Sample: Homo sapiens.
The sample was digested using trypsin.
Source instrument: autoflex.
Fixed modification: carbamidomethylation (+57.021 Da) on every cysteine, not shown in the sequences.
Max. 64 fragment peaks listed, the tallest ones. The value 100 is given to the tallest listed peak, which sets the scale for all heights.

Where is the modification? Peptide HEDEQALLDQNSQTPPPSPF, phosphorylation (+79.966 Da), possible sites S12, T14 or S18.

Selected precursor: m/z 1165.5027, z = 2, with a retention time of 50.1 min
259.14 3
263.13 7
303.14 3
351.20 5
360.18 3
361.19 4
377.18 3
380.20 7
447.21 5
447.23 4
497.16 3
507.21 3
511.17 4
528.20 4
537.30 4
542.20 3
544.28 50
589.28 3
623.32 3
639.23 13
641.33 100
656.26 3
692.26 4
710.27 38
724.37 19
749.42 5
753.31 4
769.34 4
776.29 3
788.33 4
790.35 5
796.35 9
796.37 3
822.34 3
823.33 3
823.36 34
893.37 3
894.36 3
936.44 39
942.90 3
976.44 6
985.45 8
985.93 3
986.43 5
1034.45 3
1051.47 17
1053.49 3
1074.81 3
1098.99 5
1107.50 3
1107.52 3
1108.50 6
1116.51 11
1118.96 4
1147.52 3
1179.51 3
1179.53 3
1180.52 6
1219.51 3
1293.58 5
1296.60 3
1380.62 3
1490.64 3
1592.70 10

The evidence from y7+ at 822.34 and b12+ at 1380.62 fits T14 and not S12. The signal assigned to y5+ at 544.28 and y6+ at 641.33 is compatible with T14 and not with S18. The residue carrying it is T14: HEDEQALLDQNSQT[Phospho]PPPSPF.

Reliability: secure
Fragment annotation:
- 641.33: y6+
- 544.28: y5+
- 936.44: b8+
- 710.27: b6+
- 823.36: b7+
- 724.37: y7-H3PO4+
- 1051.47: b9+
- 639.23: b5+
- 1116.51: precursor-H3PO4++
- 796.35: b14-H3PO4++
- 985.45: b18-H3PO4++
- 263.13: y2+
- 1293.58: b11+
- 511.17: b4+
- 692.26: b6-H2O+
- 623.32: y6-H2O+
- 1034.45: b18++
- 822.34: y7+
- 1179.53: b10+
- 1490.64: b13-H2O+
- 1296.60: y12-H3PO4+
- 1380.62: b12+
- 1053.49: y10-H3PO4+